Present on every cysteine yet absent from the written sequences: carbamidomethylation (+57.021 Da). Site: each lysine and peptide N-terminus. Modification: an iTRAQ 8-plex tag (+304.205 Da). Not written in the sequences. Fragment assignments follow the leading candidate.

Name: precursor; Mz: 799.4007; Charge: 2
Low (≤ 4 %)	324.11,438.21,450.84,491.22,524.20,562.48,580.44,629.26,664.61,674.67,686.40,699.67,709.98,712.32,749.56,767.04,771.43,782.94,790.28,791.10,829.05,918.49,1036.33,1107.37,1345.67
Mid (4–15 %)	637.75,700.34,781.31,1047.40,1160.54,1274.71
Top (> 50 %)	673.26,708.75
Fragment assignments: y3 +AAY = 324.11, y11 = 1107.37, b1 +W = 491.22, b7 = 1047.40, b8 +L = 1160.54, b9 +N = 1274.71, b10 +A = 1345.67, precursor-H2O(2+) = 790.28
Putative peptide: WAGNANELNAAY [0.90]
Mods: only the fixed ones; Monoisotopic mass: 1596.7839 Da; Backbone bonds with an ion: 5 of 11; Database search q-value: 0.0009

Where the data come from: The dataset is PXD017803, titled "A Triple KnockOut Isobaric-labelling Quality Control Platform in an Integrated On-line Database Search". Sampled organism(s): Saccharomyces cerevisiae. enzyme=trypsin. Spectra were acquired by CID fragmentation. Low-resolution MS/MS; allow 0.5 m/z on fragment masses.